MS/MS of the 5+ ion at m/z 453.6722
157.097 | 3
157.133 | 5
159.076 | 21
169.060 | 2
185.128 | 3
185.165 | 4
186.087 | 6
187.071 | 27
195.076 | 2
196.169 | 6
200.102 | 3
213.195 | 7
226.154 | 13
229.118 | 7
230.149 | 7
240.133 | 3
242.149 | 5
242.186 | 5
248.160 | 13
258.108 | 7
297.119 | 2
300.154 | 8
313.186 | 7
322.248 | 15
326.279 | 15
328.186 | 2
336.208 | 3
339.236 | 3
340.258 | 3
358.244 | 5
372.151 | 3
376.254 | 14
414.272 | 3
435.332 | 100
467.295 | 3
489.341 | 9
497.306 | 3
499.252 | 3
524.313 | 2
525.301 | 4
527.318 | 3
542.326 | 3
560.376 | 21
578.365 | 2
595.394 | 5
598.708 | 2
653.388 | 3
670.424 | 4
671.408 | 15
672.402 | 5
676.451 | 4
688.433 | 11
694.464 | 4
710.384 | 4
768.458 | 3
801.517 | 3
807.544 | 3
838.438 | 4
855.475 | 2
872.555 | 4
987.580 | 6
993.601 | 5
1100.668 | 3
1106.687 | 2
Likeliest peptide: VGEANPKLQKVLDALQAIKTK
Estimated confidence: 0.99
Mods: none
Elemental formula: C101H178N28O30
Monoisotopic mass: 2263.3264 Da
Precursor error: -0.8 ppm
Bond coverage: 11 of 20
Source protein: Carbonic anhydrase 1 (CA1, P00915)
Location: 151-171
Organism: Homo sapiens
Fragment annotation:
248.16	y2
376.25	y3
489.34	y4
560.38	y5
688.43	y6
230.15	y6+++
801.52	y7
872.56	y8
987.58	y9
1100.67	y10
598.71	y16+++
157.10	b2
358.24	y3-H2O
670.42	y6-H2O
671.41	y6-NH3
336.21	y6-NH3++
542.33	y10-NH3++
258.11	int GEA
300.15	int LDA
313.19	int ALQ
328.19	int VLD
339.24	int PKL
372.15	int GEAN
414.27	int AIKT
467.30	int PKLQ
595.39	int PKLQK
694.46	int PKLQKV

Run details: The sample comes from Homo sapiens. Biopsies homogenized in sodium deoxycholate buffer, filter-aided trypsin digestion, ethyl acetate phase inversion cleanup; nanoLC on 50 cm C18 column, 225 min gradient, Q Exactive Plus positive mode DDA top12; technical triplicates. Experimental condition: material: colon mucosa biopsy; clinical group: rheumatoid arthritis, gastrointestinal healthy; method: label-free LC-MS/MS, Q Exactive Plus, positive DDA. The peptides result from digestion with trypsin. Method used for fragmentation: HCD.